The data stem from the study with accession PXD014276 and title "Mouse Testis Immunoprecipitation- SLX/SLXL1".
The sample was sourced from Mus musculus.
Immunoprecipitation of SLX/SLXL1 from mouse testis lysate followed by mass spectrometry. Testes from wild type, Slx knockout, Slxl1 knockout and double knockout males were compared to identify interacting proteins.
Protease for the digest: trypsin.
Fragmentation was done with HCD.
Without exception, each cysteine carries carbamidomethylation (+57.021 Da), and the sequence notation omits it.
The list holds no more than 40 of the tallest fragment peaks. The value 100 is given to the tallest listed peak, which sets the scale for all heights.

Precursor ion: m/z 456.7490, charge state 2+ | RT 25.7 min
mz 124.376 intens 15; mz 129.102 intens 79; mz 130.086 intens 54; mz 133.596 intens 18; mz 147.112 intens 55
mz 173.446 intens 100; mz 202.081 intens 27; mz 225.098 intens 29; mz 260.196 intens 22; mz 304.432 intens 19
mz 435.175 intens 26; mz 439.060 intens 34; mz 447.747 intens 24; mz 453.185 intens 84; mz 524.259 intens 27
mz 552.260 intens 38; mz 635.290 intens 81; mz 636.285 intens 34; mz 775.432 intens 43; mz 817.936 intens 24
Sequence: HSNNVTIK (very high, 99%)
PTMs: none
Chemical formula: C38H65N13O13
Mass error: +1.1 ppm
Explained intensity: 71%
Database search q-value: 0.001
Protein match: Coiled-coil domain-containing protein 146 (Ccdc146, E9Q9F7)
Position in protein: 596-603
Organism: Mus musculus
Order taken from the database: none
What each peak is:
147.112 → y1
260.196 → y2
775.432 → y7
225.098 → b2
453.185 → b4
552.260 → b5
129.102 → y1-H2O
130.086 → y1-NH3
435.175 → b4-H2O
635.290 → b6-H2O
524.259 → a5
447.747 → parent-H2O++
202.081 → SN internal